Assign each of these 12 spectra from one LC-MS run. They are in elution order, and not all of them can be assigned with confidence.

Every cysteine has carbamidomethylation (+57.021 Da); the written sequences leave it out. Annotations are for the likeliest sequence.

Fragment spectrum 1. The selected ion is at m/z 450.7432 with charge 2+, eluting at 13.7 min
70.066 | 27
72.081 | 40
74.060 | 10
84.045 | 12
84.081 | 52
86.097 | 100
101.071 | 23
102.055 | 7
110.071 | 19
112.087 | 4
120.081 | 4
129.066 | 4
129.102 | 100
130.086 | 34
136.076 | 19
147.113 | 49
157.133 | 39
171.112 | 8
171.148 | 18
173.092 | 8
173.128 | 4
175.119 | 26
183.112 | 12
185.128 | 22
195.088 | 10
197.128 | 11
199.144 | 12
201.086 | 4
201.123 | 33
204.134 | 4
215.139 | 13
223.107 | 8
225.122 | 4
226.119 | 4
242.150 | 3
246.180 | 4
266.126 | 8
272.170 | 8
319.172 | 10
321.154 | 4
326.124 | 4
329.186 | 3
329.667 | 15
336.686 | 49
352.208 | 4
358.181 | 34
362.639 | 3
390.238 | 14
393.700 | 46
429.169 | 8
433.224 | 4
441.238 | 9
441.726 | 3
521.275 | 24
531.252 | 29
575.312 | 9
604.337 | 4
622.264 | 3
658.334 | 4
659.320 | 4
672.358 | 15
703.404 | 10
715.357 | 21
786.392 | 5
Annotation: V immonium at 72.081, K-NH3 immonium at 84.081, L/I immonium at 86.097, int(AG-CO) at 101.071, H immonium at 110.071, int(AG) at 129.066, y1-H2O at 129.102, y1-NH3 at 130.086, y1 at 147.113, a2 at 157.133, b2 at 185.128, int(GH) at 195.088, b3 at 242.150, y2 at 246.180, int(AGH) at 266.126, y6-NH3++ at 321.154, y6++ at 329.667, y7++ at 358.181, y4 at 390.238, y8++ at 393.700, precursor-H2O++ at 441.238, precursor-NH3++ at 441.726, y5 at 521.275, y6 at 658.334, y7 at 715.357, y8 at 786.392
Peptide call: LAGHMGSVK selected as M+1
Est. probability: 99%

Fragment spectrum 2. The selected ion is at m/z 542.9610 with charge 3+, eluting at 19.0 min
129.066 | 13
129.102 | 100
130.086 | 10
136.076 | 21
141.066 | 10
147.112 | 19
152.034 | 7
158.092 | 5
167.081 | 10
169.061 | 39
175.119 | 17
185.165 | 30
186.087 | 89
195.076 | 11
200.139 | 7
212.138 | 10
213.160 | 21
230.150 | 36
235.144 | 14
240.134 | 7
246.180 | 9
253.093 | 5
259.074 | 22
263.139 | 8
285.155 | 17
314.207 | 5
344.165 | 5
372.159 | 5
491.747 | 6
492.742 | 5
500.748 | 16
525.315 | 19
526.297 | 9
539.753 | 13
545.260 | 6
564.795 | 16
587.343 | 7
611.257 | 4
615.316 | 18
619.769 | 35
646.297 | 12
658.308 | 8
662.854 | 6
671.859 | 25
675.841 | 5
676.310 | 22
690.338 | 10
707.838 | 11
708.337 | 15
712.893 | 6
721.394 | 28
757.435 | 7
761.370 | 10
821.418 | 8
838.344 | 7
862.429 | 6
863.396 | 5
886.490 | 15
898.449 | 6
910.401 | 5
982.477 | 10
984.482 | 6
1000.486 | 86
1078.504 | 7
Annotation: y1-H2O at 129.102, y1-NH3 at 130.086, y1 at 147.112, a2 at 158.092, b2-NH3 at 169.061, b2 at 186.087, y2-H2O at 230.150, b3 at 285.155, y11++ at 615.316, y5 at 646.297, y12-H2O++ at 662.854, y12++ at 671.859, y13++ at 721.394
Peptide call: GQVLAKP(ox)GTLTCHTK
Est. probability: 35%
Also possible: anything else, 65%

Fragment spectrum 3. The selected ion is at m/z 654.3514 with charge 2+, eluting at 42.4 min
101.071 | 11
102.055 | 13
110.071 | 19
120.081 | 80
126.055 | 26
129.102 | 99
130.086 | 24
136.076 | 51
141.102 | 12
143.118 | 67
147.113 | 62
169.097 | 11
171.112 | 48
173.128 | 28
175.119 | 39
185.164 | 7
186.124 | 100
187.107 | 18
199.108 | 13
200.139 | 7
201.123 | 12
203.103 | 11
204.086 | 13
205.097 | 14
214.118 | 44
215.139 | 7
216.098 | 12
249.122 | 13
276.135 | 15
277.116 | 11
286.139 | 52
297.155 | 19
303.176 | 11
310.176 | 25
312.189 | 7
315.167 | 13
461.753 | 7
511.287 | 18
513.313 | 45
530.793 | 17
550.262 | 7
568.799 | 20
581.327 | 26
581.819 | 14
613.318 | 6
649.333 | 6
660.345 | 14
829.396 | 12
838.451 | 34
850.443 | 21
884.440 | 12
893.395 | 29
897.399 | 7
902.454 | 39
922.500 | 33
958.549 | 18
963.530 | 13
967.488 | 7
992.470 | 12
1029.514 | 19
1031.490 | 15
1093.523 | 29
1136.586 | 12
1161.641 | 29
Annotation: E immonium at 102.055, y1-H2O at 129.102, y1-NH3 at 130.086, Y immonium at 136.076, a2 at 143.118, y1 at 147.113, b2 at 171.112, b3 at 286.139, y2 at 310.176, y8++ at 461.753, y9++ at 511.287, y10++ at 568.799, b9 at 884.440, y8 at 922.500, y10 at 1136.586
Peptide call: GIDVGAKNEIYK selected as M+1
Est. probability: 99%

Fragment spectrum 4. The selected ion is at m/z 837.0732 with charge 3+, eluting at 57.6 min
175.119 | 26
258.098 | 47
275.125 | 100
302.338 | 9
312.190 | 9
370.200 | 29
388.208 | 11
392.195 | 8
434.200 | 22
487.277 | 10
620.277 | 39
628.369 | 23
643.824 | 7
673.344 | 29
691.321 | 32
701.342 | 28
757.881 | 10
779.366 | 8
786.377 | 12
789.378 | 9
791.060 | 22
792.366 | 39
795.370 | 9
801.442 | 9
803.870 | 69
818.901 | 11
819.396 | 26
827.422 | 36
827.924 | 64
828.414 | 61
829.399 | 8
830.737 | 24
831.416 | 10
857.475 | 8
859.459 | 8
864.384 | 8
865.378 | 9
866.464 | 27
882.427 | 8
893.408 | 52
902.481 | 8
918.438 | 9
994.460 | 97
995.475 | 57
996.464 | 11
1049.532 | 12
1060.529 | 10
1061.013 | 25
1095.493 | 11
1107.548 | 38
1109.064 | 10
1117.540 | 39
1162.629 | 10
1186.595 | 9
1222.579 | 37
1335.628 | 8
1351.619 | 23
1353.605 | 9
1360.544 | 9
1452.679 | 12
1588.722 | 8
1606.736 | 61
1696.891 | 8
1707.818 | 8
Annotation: y1 at 175.119, b2 at 275.125, b3-H2O at 370.200, b3 at 388.208, y4 at 434.200, b4 at 487.277, y5 at 620.277, b12++ at 643.824, b6 at 673.344, y6 at 691.321, b13++ at 701.342, b14++ at 757.881, y22+++ at 791.060, y7 at 792.366, y15-NH3++ at 795.370, b7 at 801.442, y15++ at 803.870, precursor-H2O+++ at 830.737, y8 at 893.408, b8 at 902.481, y17++ at 918.438, y9 at 994.460, y20++ at 1061.013, y10 at 1107.548, y21++ at 1117.540, y11 at 1222.579, y12 at 1351.619, y13 at 1452.679, y15-H2O at 1588.722, y15 at 1606.736
Peptide call: HHLVADKTPGTEDITTTAWSGDR selected as M+1
Est. probability: 99%

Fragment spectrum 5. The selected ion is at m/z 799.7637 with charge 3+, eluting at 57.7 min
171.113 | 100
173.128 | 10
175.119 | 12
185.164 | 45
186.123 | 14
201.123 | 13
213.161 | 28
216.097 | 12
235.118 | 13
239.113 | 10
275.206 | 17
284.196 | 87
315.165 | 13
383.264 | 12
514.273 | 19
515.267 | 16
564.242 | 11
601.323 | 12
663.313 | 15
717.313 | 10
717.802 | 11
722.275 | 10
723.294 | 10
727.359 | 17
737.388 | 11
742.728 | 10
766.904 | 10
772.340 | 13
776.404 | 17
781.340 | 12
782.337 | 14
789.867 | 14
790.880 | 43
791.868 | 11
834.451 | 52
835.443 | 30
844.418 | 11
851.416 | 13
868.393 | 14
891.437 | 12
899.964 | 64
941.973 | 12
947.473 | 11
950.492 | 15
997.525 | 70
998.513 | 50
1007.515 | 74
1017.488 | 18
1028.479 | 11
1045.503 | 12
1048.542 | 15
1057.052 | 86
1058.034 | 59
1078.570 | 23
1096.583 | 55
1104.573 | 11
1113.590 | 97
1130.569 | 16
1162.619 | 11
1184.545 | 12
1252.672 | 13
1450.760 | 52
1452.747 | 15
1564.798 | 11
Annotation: b2 at 171.113, int(VI-CO) at 185.164, int(VI) at 213.161, int(NT) at 216.097, int(PH) at 235.118, y2 at 275.206, b3 at 284.196, int(VNT) at 315.165, b4 at 383.264, b12++ at 601.323, y20+++ at 742.728, y7 at 834.451, y16++ at 899.964, y17-NH3++ at 941.973, y17++ at 950.492, y8 at 997.525, y18-H2O++ at 998.513, y18++ at 1007.515, y19-NH3++ at 1048.542, y19++ at 1057.052, y9-H2O at 1078.570, y9 at 1096.583, y20-H2O++ at 1104.573, y20++ at 1113.590, y11 at 1252.672, y13 at 1450.760, y14 at 1564.798
Peptide call: AVIVNTPHNPTGVVYSEETIKK selected as M+1
Est. probability: 99%

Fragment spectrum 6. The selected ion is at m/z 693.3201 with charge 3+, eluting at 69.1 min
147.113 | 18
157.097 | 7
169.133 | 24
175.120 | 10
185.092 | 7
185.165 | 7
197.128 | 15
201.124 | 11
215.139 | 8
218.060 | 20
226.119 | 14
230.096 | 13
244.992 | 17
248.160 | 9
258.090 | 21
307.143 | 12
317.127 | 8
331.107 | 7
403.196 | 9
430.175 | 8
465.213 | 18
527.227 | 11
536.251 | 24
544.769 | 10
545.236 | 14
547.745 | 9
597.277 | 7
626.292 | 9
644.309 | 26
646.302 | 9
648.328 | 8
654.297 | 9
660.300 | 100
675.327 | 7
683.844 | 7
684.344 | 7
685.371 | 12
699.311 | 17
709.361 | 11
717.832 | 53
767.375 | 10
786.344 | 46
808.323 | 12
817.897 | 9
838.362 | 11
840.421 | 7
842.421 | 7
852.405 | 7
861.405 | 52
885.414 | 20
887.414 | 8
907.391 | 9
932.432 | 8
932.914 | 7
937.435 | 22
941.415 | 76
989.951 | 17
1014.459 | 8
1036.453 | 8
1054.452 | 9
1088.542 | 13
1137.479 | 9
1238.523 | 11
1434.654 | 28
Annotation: y1 at 147.113, a2 at 169.133, b2 at 197.128, int(TV) at 201.124, int(GC) at 218.060, int(PC-CO) at 230.096, y2 at 248.160, int(PC) at 258.090, y4 at 465.213, b5-H2O at 527.227, y5 at 536.251, b5 at 545.236, b6-H2O at 626.292, b6 at 644.309, y12-H2O++ at 660.300, y6 at 699.311, y13++ at 717.832, y14++ at 767.375, y7 at 786.344, y15++ at 817.897, b8 at 840.421, y16-H2O++ at 852.405, y16++ at 861.405, y8 at 885.414, y17-H2O++ at 932.432, y17-NH3++ at 932.914, y17++ at 941.415, y18++ at 989.951, y9 at 1036.453, y10 at 1137.479, y11 at 1238.523, y13 at 1434.654
Peptide call: VPCSTVPVTTEVSYAGCTK, carrying a sodium ion in place of a proton (+21.982 Da) at an undetermined site
Est. probability: 90%

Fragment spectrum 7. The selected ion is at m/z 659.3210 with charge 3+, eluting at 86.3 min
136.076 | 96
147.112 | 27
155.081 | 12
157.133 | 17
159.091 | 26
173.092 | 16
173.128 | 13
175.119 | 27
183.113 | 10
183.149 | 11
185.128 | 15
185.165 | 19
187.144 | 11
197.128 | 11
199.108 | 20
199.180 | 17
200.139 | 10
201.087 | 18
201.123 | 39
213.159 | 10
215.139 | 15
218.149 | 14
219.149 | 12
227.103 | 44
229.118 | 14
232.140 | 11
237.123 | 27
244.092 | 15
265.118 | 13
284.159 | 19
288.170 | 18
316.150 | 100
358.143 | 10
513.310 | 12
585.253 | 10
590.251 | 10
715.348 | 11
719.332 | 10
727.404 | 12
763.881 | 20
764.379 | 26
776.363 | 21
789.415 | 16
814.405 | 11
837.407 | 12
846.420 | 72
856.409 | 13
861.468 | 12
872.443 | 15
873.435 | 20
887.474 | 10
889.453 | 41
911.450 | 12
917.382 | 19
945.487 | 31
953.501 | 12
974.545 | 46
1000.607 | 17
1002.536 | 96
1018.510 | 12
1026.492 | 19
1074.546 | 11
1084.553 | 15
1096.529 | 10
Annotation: y1 at 147.112, b2-H2O at 155.081, b2 at 173.092, y2-H2O at 200.139, y2-NH3 at 201.123, y2 at 218.149, b6-H2O at 585.253, y17++ at 837.407, y8 at 846.420, b10 at 917.382, y9 at 945.487
Peptide call: ATEATEAGADIVGDDDLIAK selected as M+1
Est. probability: 90%

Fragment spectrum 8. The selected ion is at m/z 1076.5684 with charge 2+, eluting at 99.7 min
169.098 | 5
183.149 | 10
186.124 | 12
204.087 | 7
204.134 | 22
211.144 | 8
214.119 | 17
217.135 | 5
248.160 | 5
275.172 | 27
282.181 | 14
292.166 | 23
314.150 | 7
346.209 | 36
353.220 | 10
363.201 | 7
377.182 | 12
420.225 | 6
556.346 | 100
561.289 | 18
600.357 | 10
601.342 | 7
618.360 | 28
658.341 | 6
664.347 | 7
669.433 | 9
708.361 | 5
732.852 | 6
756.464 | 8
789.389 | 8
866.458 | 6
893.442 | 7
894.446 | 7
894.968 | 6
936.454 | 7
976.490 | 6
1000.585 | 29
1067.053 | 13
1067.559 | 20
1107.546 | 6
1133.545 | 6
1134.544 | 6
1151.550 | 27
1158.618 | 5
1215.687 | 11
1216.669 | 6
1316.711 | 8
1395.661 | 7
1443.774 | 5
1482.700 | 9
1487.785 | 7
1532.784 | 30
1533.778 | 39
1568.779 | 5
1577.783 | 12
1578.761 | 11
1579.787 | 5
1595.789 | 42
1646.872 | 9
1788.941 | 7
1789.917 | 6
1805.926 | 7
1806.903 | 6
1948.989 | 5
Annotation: a2 at 186.124, b2 at 214.119, y2 at 248.160, b3 at 377.182, y5 at 561.289, b5-H2O at 600.357, b5-NH3 at 601.342, b5 at 618.360, y6 at 708.361, b16++ at 894.968, precursor-H2O++ at 1067.053, precursor-NH3++ at 1067.559, b13 at 1443.774, y14 at 1533.778, y15 at 1646.872, b16 at 1788.941
Peptide call: NVYKLPCVVAIN(deam)AFPTDTK selected as M+1
Est. probability: 65%
Also possible: NVYKLPCVVAINAFPTDTK selected as M+2, 20%; anything else, 15%
The 1 Da shift has two readings: isotope or deamidation.

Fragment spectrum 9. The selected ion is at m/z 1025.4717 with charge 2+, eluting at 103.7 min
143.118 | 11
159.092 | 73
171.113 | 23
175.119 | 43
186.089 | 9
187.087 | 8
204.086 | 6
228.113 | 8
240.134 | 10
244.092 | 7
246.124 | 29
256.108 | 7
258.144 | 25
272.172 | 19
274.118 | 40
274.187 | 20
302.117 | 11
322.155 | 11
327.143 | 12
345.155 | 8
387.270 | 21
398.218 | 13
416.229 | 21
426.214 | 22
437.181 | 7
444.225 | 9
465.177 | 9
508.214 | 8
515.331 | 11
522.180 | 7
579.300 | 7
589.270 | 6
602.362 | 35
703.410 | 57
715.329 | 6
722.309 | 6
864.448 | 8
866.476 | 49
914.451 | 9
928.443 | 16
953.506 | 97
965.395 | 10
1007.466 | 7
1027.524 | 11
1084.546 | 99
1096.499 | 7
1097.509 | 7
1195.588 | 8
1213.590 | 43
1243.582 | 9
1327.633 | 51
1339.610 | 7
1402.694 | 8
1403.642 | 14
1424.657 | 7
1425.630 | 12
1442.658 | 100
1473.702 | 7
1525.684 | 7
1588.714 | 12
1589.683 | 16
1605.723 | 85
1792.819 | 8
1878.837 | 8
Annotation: a2 at 143.118, W immonium at 159.092, b2 at 171.113, y1 at 175.119, b3-H2O at 240.134, int(NE) at 244.092, int(SW-CO) at 246.124, int(SW-H2O) at 256.108, b3 at 258.144, int(SW) at 274.118, y2 at 274.187, int(ASW-H2O) at 327.143, int(ASW) at 345.155, y3 at 387.270, a4 at 416.229, b4-H2O at 426.214, int(SWY) at 437.181, b4 at 444.225, int(WYD) at 465.177, y4 at 515.331, int(YDNE) at 522.180, y5 at 602.362, y6 at 703.410, b6 at 722.309, y7 at 866.476, y8 at 953.506, b8 at 965.395, y9 at 1084.546, y10-H2O at 1195.588, y10 at 1213.590, y11 at 1327.633, y12-H2O at 1424.657, y12-NH3 at 1425.630, y12 at 1442.658, y13 at 1605.723, y15 at 1878.837
Peptide call: VASWYDNEMSYTSQLVR selected as M+1
Est. probability: 99%

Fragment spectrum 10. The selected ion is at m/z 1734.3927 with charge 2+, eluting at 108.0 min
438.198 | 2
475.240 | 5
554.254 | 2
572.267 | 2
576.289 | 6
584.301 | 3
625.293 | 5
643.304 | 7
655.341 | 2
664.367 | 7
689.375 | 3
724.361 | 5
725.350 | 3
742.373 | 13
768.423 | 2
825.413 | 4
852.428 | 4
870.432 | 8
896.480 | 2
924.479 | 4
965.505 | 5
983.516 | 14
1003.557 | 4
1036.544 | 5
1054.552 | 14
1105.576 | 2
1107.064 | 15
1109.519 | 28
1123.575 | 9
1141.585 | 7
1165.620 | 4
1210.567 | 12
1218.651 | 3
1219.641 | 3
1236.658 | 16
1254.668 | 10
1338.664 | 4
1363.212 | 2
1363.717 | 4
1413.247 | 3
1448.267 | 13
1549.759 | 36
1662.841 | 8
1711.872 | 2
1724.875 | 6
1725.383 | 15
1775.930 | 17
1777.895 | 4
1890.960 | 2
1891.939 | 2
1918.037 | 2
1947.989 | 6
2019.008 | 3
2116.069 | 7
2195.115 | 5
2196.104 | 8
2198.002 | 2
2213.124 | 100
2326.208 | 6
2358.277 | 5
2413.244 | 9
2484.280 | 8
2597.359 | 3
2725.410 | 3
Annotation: int(PPAGD) at 438.198, y4 at 475.240, b6-H2O at 554.254, b6 at 572.267, y5 at 576.289, b7-H2O at 625.293, b7 at 643.304, y6 at 689.375, b8-H2O at 724.361, b8-NH3 at 725.350, b8 at 742.373, y7 at 852.428, b9 at 870.432, b10-H2O at 965.505, b10 at 983.516, b11-H2O at 1036.544, b11 at 1054.552, y20++ at 1107.064, y9 at 1109.519, b12-H2O at 1123.575, b12 at 1141.585, y10 at 1210.567, b25-NH3++ at 1219.641, b13-H2O at 1236.658, b13 at 1254.668, y11 at 1338.664, y25++ at 1363.212, y25++ isotope at 1363.717, y27++ at 1448.267, y13 at 1549.759, y14 at 1662.841, precursor-H2O++ at 1724.875, precursor-NH3++ at 1725.383, y15 at 1775.930, y16 at 1890.960, b20 at 1918.037, y17 at 1947.989, y18 at 2019.008, y19 at 2116.069, y20-H2O at 2195.115, y20-NH3 at 2196.104, y20 at 2213.124, y21 at 2326.208, b24 at 2358.277, y22 at 2413.244, y23 at 2484.280, y24 at 2597.359, y25 at 2725.410
Peptide call: SAQLGDAVQLASLPPAGDILPNKTPCYITGWGR selected as M+1
Est. probability: 99%

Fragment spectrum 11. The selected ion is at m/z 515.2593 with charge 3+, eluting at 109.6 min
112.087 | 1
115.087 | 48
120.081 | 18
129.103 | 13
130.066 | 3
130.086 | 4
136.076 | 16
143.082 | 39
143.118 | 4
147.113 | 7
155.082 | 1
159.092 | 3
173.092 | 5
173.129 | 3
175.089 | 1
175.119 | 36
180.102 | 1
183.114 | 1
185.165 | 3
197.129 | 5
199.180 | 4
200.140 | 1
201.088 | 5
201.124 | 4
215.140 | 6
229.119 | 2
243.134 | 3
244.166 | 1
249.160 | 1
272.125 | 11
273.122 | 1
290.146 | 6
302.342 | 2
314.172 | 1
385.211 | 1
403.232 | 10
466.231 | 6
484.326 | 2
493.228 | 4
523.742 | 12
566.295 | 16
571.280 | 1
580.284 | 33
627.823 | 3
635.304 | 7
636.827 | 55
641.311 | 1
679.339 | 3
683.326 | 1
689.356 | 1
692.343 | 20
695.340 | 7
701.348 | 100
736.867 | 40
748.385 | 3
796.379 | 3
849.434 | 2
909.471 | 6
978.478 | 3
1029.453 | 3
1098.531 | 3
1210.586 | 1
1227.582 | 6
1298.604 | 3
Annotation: R-NH3 immonium at 112.087, a2 at 115.087, Y immonium at 136.076, b2 at 143.082, int(AE-CO) at 173.092, y1 at 175.119, int(LT-H2O) at 197.129, int(AE) at 201.088, int(LD-CO) at 201.124, int(LT) at 215.140, int(LD) at 229.119, int(EI) at 243.134, b3 at 272.125, y2-NH3 at 273.122, y2 at 290.146, int(AEI) at 314.172, b4 at 385.211, y3 at 403.232, int(EILD(na)) at 493.228, y8++ at 523.742, y4 at 566.295, y9-H2O++ at 571.280, y9++ at 580.284, y10-H2O++ at 627.823, b6 at 635.304, y10++ at 636.827, y11-H2O++ at 692.343, y5 at 695.340, y11++ at 701.348, y12++ at 736.867, b7 at 748.385, y6 at 796.379, b8 at 849.434, y7 at 909.471, b9 at 978.478, y8-NH3 at 1029.453
Peptide call: AAEILDLTEYLDR + a sodium ion in place of a proton (+21.982 Da) (site open)
Est. probability: 90%

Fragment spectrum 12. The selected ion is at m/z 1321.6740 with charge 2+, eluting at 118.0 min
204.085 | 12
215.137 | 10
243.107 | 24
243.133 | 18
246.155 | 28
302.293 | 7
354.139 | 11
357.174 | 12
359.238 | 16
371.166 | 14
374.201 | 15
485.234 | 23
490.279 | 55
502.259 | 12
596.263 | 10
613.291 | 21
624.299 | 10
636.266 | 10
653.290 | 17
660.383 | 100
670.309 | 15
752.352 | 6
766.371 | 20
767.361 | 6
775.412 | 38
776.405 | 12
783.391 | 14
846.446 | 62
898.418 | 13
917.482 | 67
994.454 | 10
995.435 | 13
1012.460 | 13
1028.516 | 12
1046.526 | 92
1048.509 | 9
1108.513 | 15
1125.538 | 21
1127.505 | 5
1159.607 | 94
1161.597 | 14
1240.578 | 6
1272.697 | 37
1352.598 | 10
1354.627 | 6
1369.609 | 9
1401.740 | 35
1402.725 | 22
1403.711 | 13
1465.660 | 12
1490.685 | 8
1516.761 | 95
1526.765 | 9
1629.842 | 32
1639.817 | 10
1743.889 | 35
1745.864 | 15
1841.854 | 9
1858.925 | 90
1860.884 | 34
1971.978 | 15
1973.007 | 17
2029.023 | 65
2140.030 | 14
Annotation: a2 at 215.137, int(NQ) at 243.107, b2 at 243.133, y2 at 246.155, b3 at 357.174, y3 at 359.238, int(NQQ) at 371.166, b4 at 485.234, y4 at 490.279, b5-NH3 at 596.263, b5 at 613.291, b6-NH3 at 653.290, y6 at 660.383, b6 at 670.309, b7-NH3 at 766.371, y7 at 775.412, b7 at 783.391, y8 at 846.446, b8 at 898.418, y9 at 917.482, b9-H2O at 994.454, b9-NH3 at 995.435, b9 at 1012.460, y10-H2O at 1028.516, y10 at 1046.526, b10-NH3 at 1108.513, b10 at 1125.538, y11 at 1159.607, b11 at 1240.578, y12 at 1272.697, b12-NH3 at 1352.598, b12 at 1369.609, y13 at 1401.740, b13-NH3 at 1465.660, y14 at 1516.761, y15 at 1629.842, y16 at 1743.889, y17 at 1858.925, y18 at 1971.978, y19 at 2029.023, y20-NH3 at 2140.030
Peptide call: IENQQGIDNIDEIIEAADGIMIAR selected as M+1
Est. probability: 90%

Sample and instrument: The sample was digested using trypsin.